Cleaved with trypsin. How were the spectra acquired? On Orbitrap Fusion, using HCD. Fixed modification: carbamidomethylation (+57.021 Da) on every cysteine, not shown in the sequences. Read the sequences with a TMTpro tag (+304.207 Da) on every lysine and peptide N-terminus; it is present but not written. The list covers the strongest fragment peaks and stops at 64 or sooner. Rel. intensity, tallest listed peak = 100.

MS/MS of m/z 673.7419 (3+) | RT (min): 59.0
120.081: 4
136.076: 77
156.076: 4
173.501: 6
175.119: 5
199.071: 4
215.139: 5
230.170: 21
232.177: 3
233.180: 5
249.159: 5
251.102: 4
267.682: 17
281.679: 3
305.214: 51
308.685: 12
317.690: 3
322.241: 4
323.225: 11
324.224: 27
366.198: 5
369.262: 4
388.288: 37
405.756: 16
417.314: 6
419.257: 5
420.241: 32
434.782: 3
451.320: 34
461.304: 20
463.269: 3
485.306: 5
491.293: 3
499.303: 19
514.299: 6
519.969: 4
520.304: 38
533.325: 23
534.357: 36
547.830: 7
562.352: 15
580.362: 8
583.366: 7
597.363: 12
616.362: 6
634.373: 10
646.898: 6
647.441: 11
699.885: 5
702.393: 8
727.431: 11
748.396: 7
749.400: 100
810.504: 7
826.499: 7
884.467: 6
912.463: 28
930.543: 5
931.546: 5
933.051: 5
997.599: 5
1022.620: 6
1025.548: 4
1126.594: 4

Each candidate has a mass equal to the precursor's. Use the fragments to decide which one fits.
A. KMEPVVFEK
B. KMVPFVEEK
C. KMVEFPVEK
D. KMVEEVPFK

Option A.

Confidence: 99%
Peak annotations: {"immonium F": 120.081, "y2-H2O++": 281.679, "cleaved tag": 305.214, "b1++": 369.262, "b2++": 434.782, "y1+": 451.320, "b3++": 499.303, "b4++": 547.830, "y2-H2O+": 562.352, "y2+": 580.362, "b5++": 597.363, "b6++": 646.898, "y3+": 727.431, "y4+": 826.499, "b3+": 997.599, "y6+": 1022.620}